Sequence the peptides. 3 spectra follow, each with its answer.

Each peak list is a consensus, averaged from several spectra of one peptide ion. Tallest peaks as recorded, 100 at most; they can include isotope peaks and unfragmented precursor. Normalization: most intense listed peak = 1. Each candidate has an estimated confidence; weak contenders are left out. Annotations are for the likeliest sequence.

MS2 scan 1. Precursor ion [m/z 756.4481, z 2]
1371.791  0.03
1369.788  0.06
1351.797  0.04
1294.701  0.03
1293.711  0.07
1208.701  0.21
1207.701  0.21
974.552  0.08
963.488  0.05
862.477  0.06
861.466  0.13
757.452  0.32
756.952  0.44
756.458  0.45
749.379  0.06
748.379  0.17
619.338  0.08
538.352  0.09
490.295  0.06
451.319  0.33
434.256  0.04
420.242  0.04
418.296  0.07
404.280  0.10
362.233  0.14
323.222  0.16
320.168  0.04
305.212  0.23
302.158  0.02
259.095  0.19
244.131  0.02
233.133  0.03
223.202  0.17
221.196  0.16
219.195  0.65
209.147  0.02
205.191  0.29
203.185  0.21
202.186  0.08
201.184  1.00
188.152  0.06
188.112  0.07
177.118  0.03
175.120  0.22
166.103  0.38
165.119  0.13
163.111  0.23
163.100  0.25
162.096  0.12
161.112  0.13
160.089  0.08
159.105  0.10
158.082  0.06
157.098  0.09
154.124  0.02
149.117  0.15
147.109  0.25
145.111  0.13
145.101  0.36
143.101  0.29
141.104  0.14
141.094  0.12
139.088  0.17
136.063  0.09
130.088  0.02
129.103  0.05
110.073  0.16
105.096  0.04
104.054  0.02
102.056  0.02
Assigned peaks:
- parent²⁺, 756.458
- parent²⁺ M+1, 756.952
- y1, 451.319
- parent²⁺ M+2, 757.452
- cleaved tag, 305.212
- b4, 748.379
- b1, 362.233
- b5, 861.466
- y2, 538.352
- b3, 619.338
- b6, 974.552
- b5 M+1, 862.477
- b2, 490.295
- b4 M+1, 749.379
- immonium E, 102.056
Peptide call: [+304.2054]-GQEELLSK[+304.2054] (probable)

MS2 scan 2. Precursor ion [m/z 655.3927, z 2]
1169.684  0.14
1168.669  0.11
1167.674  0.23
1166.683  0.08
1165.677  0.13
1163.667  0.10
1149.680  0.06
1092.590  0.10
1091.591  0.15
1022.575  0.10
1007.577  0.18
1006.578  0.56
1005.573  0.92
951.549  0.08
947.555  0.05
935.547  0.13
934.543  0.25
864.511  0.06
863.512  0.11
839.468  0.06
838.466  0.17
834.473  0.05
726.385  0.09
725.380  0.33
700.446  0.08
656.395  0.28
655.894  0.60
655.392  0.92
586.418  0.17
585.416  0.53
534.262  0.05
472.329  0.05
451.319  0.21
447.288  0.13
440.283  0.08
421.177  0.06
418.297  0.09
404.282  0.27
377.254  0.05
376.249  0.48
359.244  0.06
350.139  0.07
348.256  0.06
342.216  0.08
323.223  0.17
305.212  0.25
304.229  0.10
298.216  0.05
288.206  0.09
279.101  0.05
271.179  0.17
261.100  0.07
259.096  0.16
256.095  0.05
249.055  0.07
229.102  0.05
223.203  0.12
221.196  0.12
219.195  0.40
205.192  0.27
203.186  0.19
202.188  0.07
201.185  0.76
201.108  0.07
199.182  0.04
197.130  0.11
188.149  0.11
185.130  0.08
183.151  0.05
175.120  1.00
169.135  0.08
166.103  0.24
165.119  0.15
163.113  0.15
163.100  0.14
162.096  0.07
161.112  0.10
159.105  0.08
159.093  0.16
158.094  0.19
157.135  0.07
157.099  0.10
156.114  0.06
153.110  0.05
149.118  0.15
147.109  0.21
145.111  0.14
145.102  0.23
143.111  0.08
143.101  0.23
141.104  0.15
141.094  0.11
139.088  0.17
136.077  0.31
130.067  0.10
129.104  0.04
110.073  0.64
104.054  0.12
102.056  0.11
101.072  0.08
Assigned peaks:
- y1, 175.120
- parent²⁺, 655.392
- parent²⁺ M+1, 655.894
- y5, 585.416
- b1, 376.249
- b4, 725.380
- immonium Y, 136.077
- parent²⁺ M+2, 656.395
- y8, 934.543
- cleaved tag, 305.212
- y1-NH3, 158.094
- y5 M+1, 586.418
- y2-NH3, 271.179
- b5, 838.466
- y8 M+1, 935.547
- b2, 447.288
- y7, 863.512
- b7, 1022.575
- y2, 288.206
- b4 M+1, 726.385
- y6, 700.446
- b6, 951.549
- y3-NH3, 342.216
- internal-AYD, 350.139
- y3, 359.244
- a1, 348.256
- b5 M+1, 839.468
- y7 M+1, 864.511
- b1 M+1, 377.254
- y4, 472.329
- internal-LLA, 298.216
Peptide call: [+304.2054]-AAYDLLALR (secure)

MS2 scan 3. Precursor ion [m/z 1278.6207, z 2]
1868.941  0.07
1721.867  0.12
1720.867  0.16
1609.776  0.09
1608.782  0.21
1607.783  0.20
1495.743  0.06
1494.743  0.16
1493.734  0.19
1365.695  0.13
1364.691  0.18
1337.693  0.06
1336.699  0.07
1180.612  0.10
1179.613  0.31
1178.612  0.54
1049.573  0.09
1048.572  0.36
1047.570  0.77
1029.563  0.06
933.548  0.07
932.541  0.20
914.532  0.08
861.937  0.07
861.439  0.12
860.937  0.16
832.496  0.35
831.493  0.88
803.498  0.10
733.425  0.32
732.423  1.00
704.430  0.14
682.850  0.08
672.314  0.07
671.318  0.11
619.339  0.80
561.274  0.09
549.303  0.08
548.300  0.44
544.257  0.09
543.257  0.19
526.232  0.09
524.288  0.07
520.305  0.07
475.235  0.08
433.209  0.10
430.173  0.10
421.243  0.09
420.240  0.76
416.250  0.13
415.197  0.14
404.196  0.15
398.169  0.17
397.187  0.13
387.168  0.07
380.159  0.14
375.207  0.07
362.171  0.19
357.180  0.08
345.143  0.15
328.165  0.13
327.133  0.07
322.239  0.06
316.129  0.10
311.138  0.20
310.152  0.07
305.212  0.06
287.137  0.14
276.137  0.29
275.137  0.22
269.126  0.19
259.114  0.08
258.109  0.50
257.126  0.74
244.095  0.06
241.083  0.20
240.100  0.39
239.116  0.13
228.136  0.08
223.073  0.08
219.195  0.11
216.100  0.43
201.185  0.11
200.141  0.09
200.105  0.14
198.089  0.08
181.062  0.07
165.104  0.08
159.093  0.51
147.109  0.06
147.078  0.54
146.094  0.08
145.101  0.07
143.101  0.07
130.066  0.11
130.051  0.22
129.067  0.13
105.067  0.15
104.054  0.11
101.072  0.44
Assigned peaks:
- b4, 732.423
- b5, 831.493
- b3, 619.339
- b7, 1047.570
- b1, 420.240
- y2-H2O, 257.126
- b8, 1178.612
- y1, 147.078
- immonium W, 159.093
- y2-NH3, 258.109
- immonium Q, 101.072
- b2, 548.300
- internal-SQ, 216.100
- b7 M+1, 1048.572
- b5 M+1, 832.496
- b4 M+1, 733.425
- b8 M+1, 1179.613
- internal-FQ, 276.137
- y2, 275.137
- y1-NH3, 130.051
- b11 M+1, 1608.782
- b11, 1607.783
- b6, 932.541
- internal-QAS-H2O, 269.126
- b10, 1493.734
- y5-H2O, 543.257
- y3, 362.171
- b9, 1364.691
- b12, 1720.867
- b10 M+1, 1494.743
- y3-NH3, 345.143
- internal-FQQ, 404.196
- internal-QA, 200.105
- internal-QAS, 287.137
- a4, 704.430
- y4-H2O, 415.197
- y1-H2O, 129.067
- internal-QQA, 328.165
- b9 M+1, 1365.695
- b12 M+1, 1721.867
- immonium M, 104.054
- y6-H2O, 671.318
- internal-WE, 316.129
- b8 M+2, 1180.612
- y4, 433.209
- internal-WEN, 430.173
- a5, 803.498
- b1 M+1, 421.243
- b7 M+2, 1049.573
- internal-NL-CO, 200.141
- y5-H2O M+1, 544.257
- b11 M+2, 1609.776
- internal-NL, 228.136
- internal-FQQA, 475.235
- y2-NH3 M+1, 259.114
- b6-H2O, 914.532
- internal-SQ-H2O, 198.089
- b2 M+1, 549.303
- internal-ENL, 357.180
- a9, 1336.699
- internal-NLF, 375.207
- y6-H2O M+1, 672.314
- a2, 520.305
- b6 M+1, 933.548
- internal-EN, 244.095
- b7-H2O, 1029.563
- cleaved tag, 305.212
- b10 M+2, 1495.743
- a9 M+1, 1337.693
Peptide call: [+304.2054]-DQALVTDMWENLFQQASQQ (secure)

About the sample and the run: The sample was taken from Escherichia coli. Tandem mass spectra were obtained by HCD.